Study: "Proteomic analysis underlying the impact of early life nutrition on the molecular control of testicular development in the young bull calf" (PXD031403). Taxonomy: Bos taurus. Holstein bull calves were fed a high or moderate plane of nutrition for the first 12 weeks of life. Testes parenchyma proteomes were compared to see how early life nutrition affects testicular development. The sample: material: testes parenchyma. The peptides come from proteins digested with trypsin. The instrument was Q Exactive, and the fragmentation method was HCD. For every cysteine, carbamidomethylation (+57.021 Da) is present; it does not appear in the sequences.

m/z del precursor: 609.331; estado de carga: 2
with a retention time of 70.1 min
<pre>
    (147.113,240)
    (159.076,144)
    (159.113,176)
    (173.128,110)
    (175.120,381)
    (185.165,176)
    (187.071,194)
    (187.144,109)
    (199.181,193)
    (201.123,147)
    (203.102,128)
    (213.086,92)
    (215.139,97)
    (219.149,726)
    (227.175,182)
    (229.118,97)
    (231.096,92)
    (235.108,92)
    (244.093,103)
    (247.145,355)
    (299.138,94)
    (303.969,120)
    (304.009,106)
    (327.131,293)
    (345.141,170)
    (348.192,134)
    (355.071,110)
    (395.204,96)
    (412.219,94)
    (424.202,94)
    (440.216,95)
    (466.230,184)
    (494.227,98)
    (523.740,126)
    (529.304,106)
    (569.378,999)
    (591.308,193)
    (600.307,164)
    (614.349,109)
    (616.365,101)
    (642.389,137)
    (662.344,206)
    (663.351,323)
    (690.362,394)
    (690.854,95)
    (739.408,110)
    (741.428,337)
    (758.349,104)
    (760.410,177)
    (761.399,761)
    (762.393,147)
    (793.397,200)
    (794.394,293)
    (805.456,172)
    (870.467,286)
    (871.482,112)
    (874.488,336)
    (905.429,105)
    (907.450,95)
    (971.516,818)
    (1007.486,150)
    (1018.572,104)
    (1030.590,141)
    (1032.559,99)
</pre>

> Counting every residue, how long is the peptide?
The peptide has 11 residues.

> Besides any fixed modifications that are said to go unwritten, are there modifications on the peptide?
No, none.

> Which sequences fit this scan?
VFTEGDPLALR
Match confidence: high

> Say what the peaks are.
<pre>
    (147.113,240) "none"
    (159.076,144) "none"
    (159.113,176) "none"
    (173.128,110) "none"
    (175.120,381) "y1"
    (185.165,176) "none"
    (187.071,194) "none"
    (187.144,109) "none"
    (199.181,193) "none"
    (201.123,147) "none"
    (203.102,128) "none"
    (213.086,92) "none"
    (215.139,97) "none"
    (219.149,726) "a2"
    (227.175,182) "none"
    (229.118,97) "none"
    (231.096,92) "none"
    (235.108,92) "none"
    (244.093,103) "none"
    (247.145,355) "b2"
    (299.138,94) "none"
    (303.969,120) "none"
    (304.009,106) "none"
    (327.131,293) "none"
    (345.141,170) "none"
    (348.192,134) "b3"
    (355.071,110) "none"
    (395.204,96) "none"
    (412.219,94) "none"
    (424.202,94) "none"
    (440.216,95) "none"
    (466.230,184) "none"
    (494.227,98) "none"
    (523.740,126) "none"
    (529.304,106) "none"
    (569.378,999) "y5"
    (591.308,193) "none"
    (600.307,164) "none"
    (614.349,109) "none"
    (616.365,101) "none"
    (642.389,137) "none"
    (662.344,206) "none"
    (663.351,323) "none"
    (690.362,394) "none"
    (690.854,95) "none"
    (739.408,110) "none"
    (741.428,337) "y7"
    (758.349,104) "none"
    (760.410,177) "none"
    (761.399,761) "none"
    (762.393,147) "none"
    (793.397,200) "none"
    (794.394,293) "none"
    (805.456,172) "none"
    (870.467,286) "y8"
    (871.482,112) "none"
    (874.488,336) "none"
    (905.429,105) "none"
    (907.450,95) "none"
    (971.516,818) "y9"
    (1007.486,150) "none"
    (1018.572,104) "none"
    (1030.590,141) "none"
    (1032.559,99) "none"
</pre>

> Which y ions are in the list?
y1, y5, y7, y8 and y9.

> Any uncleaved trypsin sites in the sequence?
It has none.

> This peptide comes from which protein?
High affinity immunoglobulin gamma Fc receptor I (FCGR1A, A0A3Q1M9S1), residues 114 to 124 (shared; other genes: 1).

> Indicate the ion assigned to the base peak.
m/z 569.378, ion y5, the last 5 residues (PLALR), charge 1+.